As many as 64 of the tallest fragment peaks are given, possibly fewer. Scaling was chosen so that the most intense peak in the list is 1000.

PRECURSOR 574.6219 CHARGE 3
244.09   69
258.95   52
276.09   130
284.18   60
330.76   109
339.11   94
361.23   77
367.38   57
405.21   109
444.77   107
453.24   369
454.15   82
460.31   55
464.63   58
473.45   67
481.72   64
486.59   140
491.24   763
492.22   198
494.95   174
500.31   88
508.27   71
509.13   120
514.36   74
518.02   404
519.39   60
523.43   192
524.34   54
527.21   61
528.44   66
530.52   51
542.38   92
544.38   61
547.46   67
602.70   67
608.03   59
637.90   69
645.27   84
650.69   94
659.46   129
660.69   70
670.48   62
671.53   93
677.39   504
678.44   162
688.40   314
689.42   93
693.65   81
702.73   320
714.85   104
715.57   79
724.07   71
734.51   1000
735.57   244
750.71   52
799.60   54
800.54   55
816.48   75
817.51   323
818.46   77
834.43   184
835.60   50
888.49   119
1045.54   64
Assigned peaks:
- y5, 491.24
- y6 +W, 677.39
- y6++, 339.11
- y7 +G, 734.51
- y8++ +K[Carbamyl], 453.24
- y9++ +E, 518.02
- y12++ +LGL, 659.46
- y13++ +E, 724.07
- b2 +FQ, 276.09
- b3 +E, 405.21
- b6 +LGL, 688.40
- b7 +E, 817.51
- b8++ +K[Carbamyl], 494.95
- b9 +G, 1045.54
- b9++, 523.43
- b11++ +WG, 645.27
- b12++ +D, 702.73
- y8-NH3, 888.49
- y13-H2O++, 714.85
- b4-H2O, 500.31
- b6-H2O, 670.48
- y5 13C, 492.22
- y6 13C, 678.44
- b6 13C, 689.42
- y7 13C, 735.57
- b7 13C, 818.46
Candidate: FQELGLEK[Carbamyl]GWGDTAK
Chance of being right: 90%
Could also be: nothing close
Mods: carbamylation on K8; Molecular formula: C77H116N20O25; Calculated monoisotopic mass: 1720.8420 Da; Explained intensity: 68%; Bonds covered: 9 of 14; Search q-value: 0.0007; Precursor neutral mass: 1720.844 Da

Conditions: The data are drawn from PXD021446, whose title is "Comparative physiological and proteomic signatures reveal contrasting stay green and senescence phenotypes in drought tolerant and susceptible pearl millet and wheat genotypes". The study covers Triticum aestivum and [Pennisetum] glaucum subsp. monodii. Experimental condition: extract: total protein, SDS-PAGE pre-fractionated, in-gel tryptic digest. Peptides were generated by digestion with trypsin. Spectra from LTQ Orbitrap Elite, fragmentation method CID. Fragment masses are of low resolution, good to about 0.5 m/z.